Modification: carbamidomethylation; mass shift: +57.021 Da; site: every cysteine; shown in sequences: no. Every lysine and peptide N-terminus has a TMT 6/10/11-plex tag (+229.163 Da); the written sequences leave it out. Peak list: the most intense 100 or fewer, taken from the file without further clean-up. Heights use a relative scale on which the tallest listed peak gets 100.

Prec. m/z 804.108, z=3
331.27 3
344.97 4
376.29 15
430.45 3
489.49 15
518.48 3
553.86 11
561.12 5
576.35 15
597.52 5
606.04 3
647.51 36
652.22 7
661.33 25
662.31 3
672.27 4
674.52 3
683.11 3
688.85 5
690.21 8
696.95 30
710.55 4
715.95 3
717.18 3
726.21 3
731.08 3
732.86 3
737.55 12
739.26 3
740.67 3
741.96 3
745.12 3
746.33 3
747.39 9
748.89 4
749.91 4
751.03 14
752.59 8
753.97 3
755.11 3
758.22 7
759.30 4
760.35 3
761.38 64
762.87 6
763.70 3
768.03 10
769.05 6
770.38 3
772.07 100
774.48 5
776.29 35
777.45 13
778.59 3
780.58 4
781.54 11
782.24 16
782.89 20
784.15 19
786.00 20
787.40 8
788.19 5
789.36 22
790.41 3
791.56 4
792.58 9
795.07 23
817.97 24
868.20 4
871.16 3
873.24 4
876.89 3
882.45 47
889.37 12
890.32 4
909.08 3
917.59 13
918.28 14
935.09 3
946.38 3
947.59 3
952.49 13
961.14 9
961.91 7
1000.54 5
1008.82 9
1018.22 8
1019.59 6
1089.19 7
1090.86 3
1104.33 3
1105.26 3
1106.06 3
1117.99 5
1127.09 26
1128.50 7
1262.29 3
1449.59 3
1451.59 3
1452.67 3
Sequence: TKCEESQAELEASLK
Confidence: 99%
Competing matches: nothing close
Matched intensity: 41% | Protein: Myosin-3 (MYH3, P11055) | Location: 1459-1473 | Species: Homo sapiens | Order not fixed by the main ion series: K2-C3, S6-Q7, S13-L14
Assigned peaks: 376.29 [y(1)], 576.35 [y(3)], 647.51 [y(4)], 776.29 [y(5)], 889.37 [y(6)], 782.24 [y(12)^2+], 331.27 [b(1)], 553.86 [b(5)^2+], 661.33 [b(7)^2+], 696.95 [b(8)^2+], 761.38 [b(9)^2+], 817.97 [b(10)^2+], 882.45 [b(11)^2+], 918.28 [b(12)^2+], 1018.22 [b(14)^2+], 752.59 [b(9)-H2O^2+], 952.49 [b(13)-H2O^2+], 489.49 [y(2) or b(4)^2+], 777.45 [y(5) isotope], 890.32 [y(6) isotope]

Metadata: The sample originates from Homo sapiens. Sample details: run type: fraction series; material: hiPSC-derived pancreatic endocrine cells and adult pancreatic islets (mixed in TMT pool); extract: basic pH reversed-phase peptide fraction. The enzyme used for digestion was trypsin. Recorded with CID fragmentation (instrument: Orbitrap Fusion). MS2 resolution: low (0.5 m/z tolerance).